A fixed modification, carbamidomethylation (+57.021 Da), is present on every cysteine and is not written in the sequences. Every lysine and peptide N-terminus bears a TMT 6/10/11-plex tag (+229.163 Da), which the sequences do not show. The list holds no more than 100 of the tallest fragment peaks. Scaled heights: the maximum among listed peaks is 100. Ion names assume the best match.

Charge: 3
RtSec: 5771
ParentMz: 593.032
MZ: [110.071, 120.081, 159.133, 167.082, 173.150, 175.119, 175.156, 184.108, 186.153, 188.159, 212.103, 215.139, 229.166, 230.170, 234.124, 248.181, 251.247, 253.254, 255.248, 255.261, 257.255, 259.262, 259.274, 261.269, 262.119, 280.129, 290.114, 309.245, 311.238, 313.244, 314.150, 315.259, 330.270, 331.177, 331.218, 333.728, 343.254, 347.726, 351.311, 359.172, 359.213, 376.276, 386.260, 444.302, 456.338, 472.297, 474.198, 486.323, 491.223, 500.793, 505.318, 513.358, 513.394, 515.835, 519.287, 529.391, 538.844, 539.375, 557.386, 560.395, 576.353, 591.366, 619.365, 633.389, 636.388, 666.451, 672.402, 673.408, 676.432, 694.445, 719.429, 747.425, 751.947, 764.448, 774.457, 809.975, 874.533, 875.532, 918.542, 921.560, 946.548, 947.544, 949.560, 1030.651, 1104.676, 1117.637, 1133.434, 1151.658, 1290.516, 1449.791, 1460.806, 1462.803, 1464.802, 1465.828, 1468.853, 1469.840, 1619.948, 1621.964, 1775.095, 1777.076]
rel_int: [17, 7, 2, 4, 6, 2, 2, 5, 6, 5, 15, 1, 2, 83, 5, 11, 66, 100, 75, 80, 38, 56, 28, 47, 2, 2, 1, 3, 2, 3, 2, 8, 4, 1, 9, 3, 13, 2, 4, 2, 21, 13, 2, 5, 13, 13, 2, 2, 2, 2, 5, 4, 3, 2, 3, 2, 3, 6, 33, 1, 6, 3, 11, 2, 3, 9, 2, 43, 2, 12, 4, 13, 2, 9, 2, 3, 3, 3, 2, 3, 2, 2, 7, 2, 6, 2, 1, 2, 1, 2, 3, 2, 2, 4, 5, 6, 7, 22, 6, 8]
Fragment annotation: 376.28: y1, 505.32: y2, 576.35: y3, 673.41: y4, 515.84: y5^2, 359.21: b1, 472.30: b2, 619.37: b3, 747.43: b4, 1104.68: b5, 331.22: a1, 444.30: a2, 591.37: a3, 719.43: a4, 1777.08: precursor, 120.08: imm. F, 230.17: intact tag
Putative IDs:
* ELFQKPAEK (prob. 0.90)
Chemical formula: C74[13C]12H140N15[15N]3O21
Calculated mass: 1776.0754 Da
Bonds covered: 8 of 8
Protein: Alpha-mannosidase (MGAL_10B082216, A0A8B6DBK2)
Position in protein: 115-123
Protein's organism: Mytilus galloprovincialis

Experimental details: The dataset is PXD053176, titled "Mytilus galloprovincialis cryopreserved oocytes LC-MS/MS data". Sample: Mytilus galloprovincialis. The proteins underwent trypsin digestion. The data come from LTQ Orbitrap Elite.